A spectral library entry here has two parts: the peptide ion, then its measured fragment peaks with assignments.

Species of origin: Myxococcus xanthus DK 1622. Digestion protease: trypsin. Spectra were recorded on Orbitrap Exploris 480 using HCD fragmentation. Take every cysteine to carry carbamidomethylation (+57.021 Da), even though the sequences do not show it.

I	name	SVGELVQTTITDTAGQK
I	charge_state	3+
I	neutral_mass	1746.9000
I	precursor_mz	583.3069
Product m/z & Abund & Ion \\
300.156 & 38 & int. GEL \\
332.194 & 12 & y3 \\
338.182 & 8 &  \\
355.160 & 6 & b4-H2O \\
371.229 & 7 &  \\
373.172 & 8 & b4 \\
399.223 & 15 & int. VGEL \\
400.259 & 9 &  \\
403.231 & 10 & y4 \\
440.235 & 8 &  \\
468.244 & 10 & b5-H2O \\
486.257 & 12 & b5 \\
504.278 & 21 & y5 \\
567.314 & 9 & b6-H2O \\
573.292 & 7 & y11-H2O^2 \\
576.627 & 7 &  \\
585.318 & 10 &  \\
614.349 & 11 &  \\
618.274 & 9 &  \\
619.304 & 29 & y6 \\
682.304 & 26 &  \\
693.354 & 7 &  \\
711.370 & 8 &  \\
713.383 & 7 & b7 \\
720.353 & 100 & y7 \\
725.384 & 10 &  \\
738.849 & 11 &  \\
742.409 & 13 &  \\
763.399 & 6 &  \\
833.436 & 45 & y8 \\
842.474 & 7 &  \\
879.456 & 8 &  \\
880.476 & 6 &  \\
916.460 & 6 &  \\
934.483 & 24 & y9 \\
955.563 & 6 &  \\
1035.533 & 28 & y10 \\
1128.552 & 6 &  \\
1145.578 & 9 & y11-H2O \\
1163.589 & 11 & y11 \\
$$$$
Confidence: near certain

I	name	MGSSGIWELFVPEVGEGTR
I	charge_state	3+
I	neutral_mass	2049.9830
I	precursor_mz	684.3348
Product m/z & Abund & Ion \\
300.155 & 3 &  \\
326.171 & 3 & int. VPE \\
333.190 & 5 & y3 \\
341.018 & 7 &  \\
355.070 & 14 &  \\
359.029 & 11 &  \\
360.271 & 2 &  \\
400.982 & 3 &  \\
413.711 & 3 & y8-H2O^2 \\
422.711 & 50 & y8^2 \\
429.089 & 26 &  \\
429.207 & 3 &  \\
472.252 & 2 & y9^2 \\
489.054 & 3 &  \\
498.608 & 3 &  \\
505.245 & 2 & a6 \\
519.251 & 14 & y5 \\
533.244 & 3 & b6 \\
553.291 & 2 &  \\
618.319 & 19 & y6 \\
652.334 & 3 &  \\
691.370 & 3 &  \\
719.321 & 4 & b7 \\
747.367 & 10 & y7 \\
762.429 & 3 &  \\
762.902 & 3 &  \\
830.349 & 4 & b8-H2O \\
844.416 & 100 & y8 \\
848.360 & 13 & b8 \\
912.496 & 11 &  \\
913.011 & 6 &  \\
943.473 & 11 & y9 \\
945.503 & 3 &  \\
961.454 & 14 & b9 \\
969.540 & 3 &  \\
995.436 & 3 &  \\
1090.535 & 11 & y10 \\
1108.538 & 5 &  \\
1109.524 & 5 &  \\
$$$$
Confidence: near certain